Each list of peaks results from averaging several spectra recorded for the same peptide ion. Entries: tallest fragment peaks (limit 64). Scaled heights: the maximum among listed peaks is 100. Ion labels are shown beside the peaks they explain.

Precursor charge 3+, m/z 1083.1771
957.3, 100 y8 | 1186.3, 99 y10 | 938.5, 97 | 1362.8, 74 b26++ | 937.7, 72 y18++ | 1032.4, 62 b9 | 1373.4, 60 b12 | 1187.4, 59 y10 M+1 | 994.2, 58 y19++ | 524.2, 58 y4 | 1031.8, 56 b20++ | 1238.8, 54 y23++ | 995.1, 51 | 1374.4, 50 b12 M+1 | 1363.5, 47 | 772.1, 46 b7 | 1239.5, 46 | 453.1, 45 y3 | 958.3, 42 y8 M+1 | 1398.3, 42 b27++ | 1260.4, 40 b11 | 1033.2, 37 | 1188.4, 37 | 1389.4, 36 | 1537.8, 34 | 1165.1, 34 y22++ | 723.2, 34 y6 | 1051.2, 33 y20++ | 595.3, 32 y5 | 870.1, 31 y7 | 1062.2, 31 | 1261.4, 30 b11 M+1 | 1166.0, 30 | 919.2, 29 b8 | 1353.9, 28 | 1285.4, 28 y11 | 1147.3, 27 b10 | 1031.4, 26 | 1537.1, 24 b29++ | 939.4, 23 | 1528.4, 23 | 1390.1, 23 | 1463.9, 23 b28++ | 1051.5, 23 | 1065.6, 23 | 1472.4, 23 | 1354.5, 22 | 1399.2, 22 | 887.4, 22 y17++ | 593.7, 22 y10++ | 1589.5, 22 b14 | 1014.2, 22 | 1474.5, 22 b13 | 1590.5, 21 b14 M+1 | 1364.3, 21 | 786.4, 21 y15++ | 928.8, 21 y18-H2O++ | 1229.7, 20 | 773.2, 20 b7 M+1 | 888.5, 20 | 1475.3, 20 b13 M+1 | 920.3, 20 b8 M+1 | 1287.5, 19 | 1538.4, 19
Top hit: LLDSEDVFIDLLTDSGTGAVTQSM[+15.9949]QAAMM[+15.9949]R, probability 0.65 or LLDSEDVFIDLLTDSGTGAVTQSM[+15.9949]QAAM[+15.9949]MR, probability 0.35

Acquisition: The biological material was derived from Escherichia coli. Frag. method: CID. Fragment tolerance: 0.5 m/z.